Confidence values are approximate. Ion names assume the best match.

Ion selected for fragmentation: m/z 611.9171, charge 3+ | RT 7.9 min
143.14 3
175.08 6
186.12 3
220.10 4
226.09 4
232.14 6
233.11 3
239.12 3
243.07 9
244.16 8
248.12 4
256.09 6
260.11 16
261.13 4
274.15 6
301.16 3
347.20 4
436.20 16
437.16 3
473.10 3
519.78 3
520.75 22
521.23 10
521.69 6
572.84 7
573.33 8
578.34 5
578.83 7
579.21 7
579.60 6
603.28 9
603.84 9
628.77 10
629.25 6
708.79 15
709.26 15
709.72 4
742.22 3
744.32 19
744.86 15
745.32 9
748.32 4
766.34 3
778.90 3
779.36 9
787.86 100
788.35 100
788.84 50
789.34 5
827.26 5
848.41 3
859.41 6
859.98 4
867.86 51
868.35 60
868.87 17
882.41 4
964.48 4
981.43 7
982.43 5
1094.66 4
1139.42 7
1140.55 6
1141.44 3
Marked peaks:
y1 +R 175.08
y3 +C(cam)T 436.20
y6 +EFD 827.26
y8++ +GR 520.75
y10++ +TD 628.77
y11++ +C(cam) 708.79
y12++ +A 744.32
y13++ +S 787.86
y14++ +C(cam) 867.86
b2 +VC(cam) 260.11
b3 +S 347.20
b2-NH3 243.07
a2 232.14
y3 iso1 437.16
Candidate: VC(cam)SAC(cam)TDGREFDC(cam)TR
P(correct): 0.99
PTMs: carbamidomethylation on C2, carbamidomethylation on C5 and carbamidomethylation on C13; Calculated monoisotopic mass: 1832.7240 Da; Precursor mass error: +3.0 ppm; Intensity explained: 37%; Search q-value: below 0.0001; Source protein: Alcohol dehydrogenase zinc-binding domain protein (Nmar_1622, A9A640); Measured neutral mass: 1832.729 Da

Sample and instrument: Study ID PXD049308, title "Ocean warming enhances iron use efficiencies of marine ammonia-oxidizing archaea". Organism: Nitrosopumilus maritimus SCM1. Experimental condition: strain: SCM1; material: whole cells; medium: trace metal clean medium with 1 mM ammonia. Cleavage enzyme: trypsin. Acquisition was done on Orbitrap Fusion. Fragment tolerance: 0.5 m/z.